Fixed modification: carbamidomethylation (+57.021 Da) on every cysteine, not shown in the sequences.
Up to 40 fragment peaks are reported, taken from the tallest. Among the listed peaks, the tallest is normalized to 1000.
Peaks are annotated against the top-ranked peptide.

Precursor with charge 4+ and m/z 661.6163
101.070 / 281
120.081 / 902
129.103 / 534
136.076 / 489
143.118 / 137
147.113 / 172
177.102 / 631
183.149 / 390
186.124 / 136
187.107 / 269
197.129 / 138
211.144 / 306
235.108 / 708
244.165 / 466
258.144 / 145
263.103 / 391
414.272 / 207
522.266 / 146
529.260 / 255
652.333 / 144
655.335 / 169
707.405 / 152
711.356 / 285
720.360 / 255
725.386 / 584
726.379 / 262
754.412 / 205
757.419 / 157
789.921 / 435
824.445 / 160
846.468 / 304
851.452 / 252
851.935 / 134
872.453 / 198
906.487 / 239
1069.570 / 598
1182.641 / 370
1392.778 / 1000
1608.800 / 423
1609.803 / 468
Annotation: 147.113 y(1), 244.165 y(2), 707.405 y(6), 906.487 y(8), 1069.570 y(9), 1182.641 y(10), 1392.778 y(12), 754.412 y(13)²⁺, 789.921 y(14)²⁺, 846.468 y(15)²⁺, 529.260 b(5), 725.386 b(7), 824.445 b(8), 129.103 y(1)-H2O, 187.107 a(2), 183.149 PL-CO internal, 197.129 PV internal, 211.144 PL internal, 235.108 YA internal, 101.070 immonium Q, 136.076 immonium Y
ID: N[+0.9840]VDKAPVVQLADPLLYAQATYKPK
Match confidence: 90%
PTMs: deamidation on N1; Elemental formula: C122H195N29O36; Share of listed intensity explained: 60%; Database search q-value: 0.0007; From protein: Cytosol aminopeptidase (loopin-1, Q7K2S9); Taxon: Drosophila melanogaster; Observed mass: 2642.436 Da; Residues the ladder does not order: N1-A5, P6-V7, P13-L14, A17-Q18, A19-K22

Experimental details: The sample was prepared from Drosophila melanogaster. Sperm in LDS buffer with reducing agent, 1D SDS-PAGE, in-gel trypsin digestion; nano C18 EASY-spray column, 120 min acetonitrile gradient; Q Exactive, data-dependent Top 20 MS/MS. Sample conditions: strain: w1118; material: sperm from seminal vesicles; time: 7 days old; medium: cornmeal medium. The digesting enzyme was trypsin. For these measurements the instrument was Q Exactive.